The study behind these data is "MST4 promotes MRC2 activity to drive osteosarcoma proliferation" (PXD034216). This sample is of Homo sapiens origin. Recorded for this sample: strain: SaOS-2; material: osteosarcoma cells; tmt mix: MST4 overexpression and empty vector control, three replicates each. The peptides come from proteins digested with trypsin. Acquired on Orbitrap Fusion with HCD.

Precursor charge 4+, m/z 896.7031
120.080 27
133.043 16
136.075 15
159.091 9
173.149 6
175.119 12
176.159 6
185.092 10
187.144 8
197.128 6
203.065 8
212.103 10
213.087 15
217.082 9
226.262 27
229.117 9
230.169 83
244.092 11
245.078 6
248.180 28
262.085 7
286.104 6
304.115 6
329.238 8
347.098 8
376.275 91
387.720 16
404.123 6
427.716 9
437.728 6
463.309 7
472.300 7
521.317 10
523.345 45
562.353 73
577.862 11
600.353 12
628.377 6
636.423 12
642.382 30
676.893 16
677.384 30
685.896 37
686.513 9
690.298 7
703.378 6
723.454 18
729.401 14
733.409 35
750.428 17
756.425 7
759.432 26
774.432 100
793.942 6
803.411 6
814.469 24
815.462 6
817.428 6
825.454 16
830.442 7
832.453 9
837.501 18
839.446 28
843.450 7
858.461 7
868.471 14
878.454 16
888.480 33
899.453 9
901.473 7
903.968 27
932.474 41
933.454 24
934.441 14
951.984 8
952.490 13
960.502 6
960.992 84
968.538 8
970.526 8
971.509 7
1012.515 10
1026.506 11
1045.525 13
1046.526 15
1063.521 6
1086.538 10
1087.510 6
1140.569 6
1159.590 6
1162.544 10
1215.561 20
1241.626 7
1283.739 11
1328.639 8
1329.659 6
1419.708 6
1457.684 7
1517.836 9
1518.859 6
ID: [+229.1629]-VK[+229.1629]PEELESFC[+57.0215]EGGMLDSDTLNPDWK[+229.1629]
Assignment confidence: 99%
Calculated mass: 3582.7831 Da
Mass error: +0.1 ppm
Explained intensity: 61%
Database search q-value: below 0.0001
From protein: SR-related and CTD-associated factor 4 (SCAF4, O95104)
Observed mass: 3582.783 Da
Stretches of unproven order: K2-E5, S17-L20
Ion assignments: immonium F (120.08), immonium C(cam) (133.04), immonium W (159.09), int(PD-CO) (185.09), int(DS) (203.07), int(NP) (212.10), int(PD) (213.09), int(ES) (217.08), int(LD) (229.12), intact tag (230.17), int(EGG) (244.09), int(SDT-H2O) (286.10), int(SDT) (304.12), b_1 (329.24), int(C[+57.0215]EG) (347.10), y_1 (376.28), y_4^2 (387.72), int(C[+57.0215]EGG) (404.12), b_5^2 (521.32), y_2 (562.35), b_6^2 (577.86), b_7^2 (642.38), b_8-H2O^2 (676.89), y_3 (677.38), b_8^2 (685.90), b_9-H2O^2 (750.43), y_4-H2O (756.43), b_9^2 (759.43), y_4 (774.43), b_10-H2O^2 (830.44), b_10^2 (839.45), y_5 (888.48), b_11^2 (903.97), b_12^2 (932.47), b_13-H2O^2 (951.98), b_13-NH3^2 (952.49), b_13^2 (960.99), b_14^2 (1026.51), b_16^2 (1140.57), y_19^2 (1215.56), b_7 (1283.74), y_10 (1419.71), b_9 (1517.84)